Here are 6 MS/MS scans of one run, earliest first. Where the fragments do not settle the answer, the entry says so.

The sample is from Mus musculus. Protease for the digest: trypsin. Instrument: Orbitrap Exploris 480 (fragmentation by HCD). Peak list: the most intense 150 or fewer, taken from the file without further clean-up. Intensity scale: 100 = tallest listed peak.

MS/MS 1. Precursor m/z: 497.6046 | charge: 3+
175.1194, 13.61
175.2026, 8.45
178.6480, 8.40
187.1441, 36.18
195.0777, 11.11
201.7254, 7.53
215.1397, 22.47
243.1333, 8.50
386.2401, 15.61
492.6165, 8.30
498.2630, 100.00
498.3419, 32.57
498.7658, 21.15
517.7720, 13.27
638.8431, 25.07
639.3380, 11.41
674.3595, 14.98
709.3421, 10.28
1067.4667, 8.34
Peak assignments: y1 = 175.1194, y5 = 674.3595, y8 2+ = 517.7720, y10 2+ = 638.8431, b2 = 215.1397, a2 = 187.1441, int(IE) = 243.1333
Best match: TIIETMKDQQKR
Posterior probability: 0.90

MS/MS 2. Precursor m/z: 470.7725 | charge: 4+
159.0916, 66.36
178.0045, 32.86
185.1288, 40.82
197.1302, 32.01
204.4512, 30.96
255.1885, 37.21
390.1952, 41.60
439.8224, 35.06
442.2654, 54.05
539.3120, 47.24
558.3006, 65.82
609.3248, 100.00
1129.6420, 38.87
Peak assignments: y4 = 442.2654, y5 = 539.3120, b9 2+ = 558.3006
Best match: KDVIPVHYYLIPPPTK
Posterior probability: 0.60

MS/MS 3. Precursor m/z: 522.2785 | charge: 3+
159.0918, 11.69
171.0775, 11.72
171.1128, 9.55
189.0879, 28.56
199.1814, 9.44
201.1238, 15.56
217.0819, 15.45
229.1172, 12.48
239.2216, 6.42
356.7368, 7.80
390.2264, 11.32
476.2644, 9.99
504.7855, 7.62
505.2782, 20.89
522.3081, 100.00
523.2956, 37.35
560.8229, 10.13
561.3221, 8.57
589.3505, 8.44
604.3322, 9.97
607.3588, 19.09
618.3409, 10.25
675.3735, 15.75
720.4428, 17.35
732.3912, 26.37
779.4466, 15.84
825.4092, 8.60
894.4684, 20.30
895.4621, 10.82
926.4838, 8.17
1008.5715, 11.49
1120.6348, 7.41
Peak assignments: y6 = 779.4466, y6 2+ = 390.2264, y7 = 894.4684, y9 = 1120.6348, y9 2+ = 560.8229, y10 2+ = 618.3409, b2 = 217.0819, a2 = 189.0879, y9 2+ 13C = 561.3221
Best match: SELDLLDIRAEYK
Posterior probability: 0.90

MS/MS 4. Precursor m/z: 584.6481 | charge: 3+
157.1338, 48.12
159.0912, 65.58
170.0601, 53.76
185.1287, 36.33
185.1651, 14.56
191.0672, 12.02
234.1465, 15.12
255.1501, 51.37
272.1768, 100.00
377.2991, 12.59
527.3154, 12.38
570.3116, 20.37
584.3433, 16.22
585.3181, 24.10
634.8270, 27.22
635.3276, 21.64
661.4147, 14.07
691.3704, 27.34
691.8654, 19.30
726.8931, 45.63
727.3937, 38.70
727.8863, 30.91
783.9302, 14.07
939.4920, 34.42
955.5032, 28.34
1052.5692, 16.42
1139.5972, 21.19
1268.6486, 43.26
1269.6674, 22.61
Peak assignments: y2 = 234.1465, y8 = 939.4920, y9 = 1052.5692, y10 = 1139.5972, y10 2+ = 570.3116, y11 = 1268.6486, y11 2+ = 634.8270, y12 2+ = 691.3704, y13 2+ = 726.8931, a2 = 272.1768, int(IA-CO) = 157.1338, int(IA) = 185.1287, imm. W = 159.0912, y11 2+ 13C = 635.3276, y13 2+ 13C = 727.3937
Best match: WIAIESLADRVYTSK
Posterior probability: 0.99

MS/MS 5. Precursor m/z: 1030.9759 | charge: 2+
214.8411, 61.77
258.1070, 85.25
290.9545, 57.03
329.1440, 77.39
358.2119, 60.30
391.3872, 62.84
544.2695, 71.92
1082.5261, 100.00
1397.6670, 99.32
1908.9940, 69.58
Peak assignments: y3 = 358.2119, y5 = 544.2695, y9 = 1082.5261, y12 = 1397.6670, int(QE) = 258.1070, int(AQE) = 329.1440
Best match: TAQEAYESVVEYFGENPK
Posterior probability: 0.60

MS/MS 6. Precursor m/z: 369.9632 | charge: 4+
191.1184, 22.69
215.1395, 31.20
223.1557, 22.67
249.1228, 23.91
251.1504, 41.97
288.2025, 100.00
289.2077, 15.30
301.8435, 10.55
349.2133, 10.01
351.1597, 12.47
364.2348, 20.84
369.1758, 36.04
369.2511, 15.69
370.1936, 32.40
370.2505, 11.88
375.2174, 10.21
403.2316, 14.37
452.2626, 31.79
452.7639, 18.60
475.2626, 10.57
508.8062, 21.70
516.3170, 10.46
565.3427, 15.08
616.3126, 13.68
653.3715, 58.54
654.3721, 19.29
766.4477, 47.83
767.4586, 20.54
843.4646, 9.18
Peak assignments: y2 = 288.2025, y3 = 403.2316, y4 = 516.3170, y5 = 653.3715, y6 = 766.4477, y7 2+ = 452.2626, y7 3+ = 301.8435, y8 2+ = 508.8062, y9 2+ = 565.3427, y6-NH3 2+ = 375.2174, a2 = 191.1184, int(LH-CO) = 223.1557, int(LH) = 251.1504, int(ILH) = 364.2348, y2 13C = 289.2077, y7 2+ 13C = 452.7639, y5 13C = 654.3721
Best match: AFEILHLHLDLR
Posterior probability: 0.99